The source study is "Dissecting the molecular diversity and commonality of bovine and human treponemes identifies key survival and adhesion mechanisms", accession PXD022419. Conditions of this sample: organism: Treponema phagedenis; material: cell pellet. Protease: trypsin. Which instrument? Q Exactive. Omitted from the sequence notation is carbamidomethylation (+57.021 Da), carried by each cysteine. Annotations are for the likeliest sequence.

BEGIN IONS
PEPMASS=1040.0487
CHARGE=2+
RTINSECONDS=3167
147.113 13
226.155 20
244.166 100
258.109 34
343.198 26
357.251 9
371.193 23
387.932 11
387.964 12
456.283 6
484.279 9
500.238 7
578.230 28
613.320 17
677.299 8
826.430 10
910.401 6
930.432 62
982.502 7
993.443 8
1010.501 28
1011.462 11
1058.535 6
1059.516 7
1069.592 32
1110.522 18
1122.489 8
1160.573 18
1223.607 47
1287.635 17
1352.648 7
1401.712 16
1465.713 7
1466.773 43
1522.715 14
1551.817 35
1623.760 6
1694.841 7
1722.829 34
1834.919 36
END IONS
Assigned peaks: [(147.113, "y1"), (226.155, "y2-H2O"), (244.166, "y2"), (258.109, "b3"), (343.198, "a4"), (357.251, "y3"), (371.193, "b4"), (456.283, "a5"), (484.279, "b5"), (613.320, "b6"), (982.502, "a9"), (1010.501, "b9"), (1069.592, "y10"), (1466.773, "y13"), (1522.715, "b14"), (1623.760, "b15"), (1694.841, "a16"), (1722.829, "b16")]
Best match: AADILEPYHPNVSDTVIPK, high, 99%
Molecular formula: C94H147N23O30; Monoisotopic mass: 2078.0684 Da; Precursor mass error: +6.9 ppm; Share of listed intensity explained: 53%; Bonds covered: 10 of 18; Protein: ABC transporter, substrate-binding protein, thiB family (FUT82_04110, A0A0B7GV61); Precursor neutral mass: 2078.083 Da